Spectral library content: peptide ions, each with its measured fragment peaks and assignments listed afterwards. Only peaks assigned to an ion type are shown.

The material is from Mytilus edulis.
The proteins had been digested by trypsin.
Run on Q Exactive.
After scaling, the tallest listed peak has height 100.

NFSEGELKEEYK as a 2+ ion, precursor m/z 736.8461
102.055 8 imm E
120.080 66 imm F
129.102 47 y1-H2O
130.086 16 y1-NH3
136.074 17 imm Y
147.112 26 y1
234.122 100 a2
242.185 9 internal LK
245.091 13 b2-NH3
262.117 34 b2
310.174 31 y2
316.113 3 internal EGE
331.138 13 b3-H2O
332.122 6 b3-NH3
349.148 8 b3
403.142 8 internal SEGE
421.206 4 y3-H2O
439.217 9 y3
550.248 9 y4-H2O
568.262 17 y4
606.289 17 y10++
696.353 17 y5
727.842 3 precursor-H2O++
809.436 19 y6
995.500 38 y8
1106.526 7 y9-H2O
1124.536 22 y9
1163.507 7 b10
1193.564 3 y10-H2O
1211.572 57 y10
How sure: near certain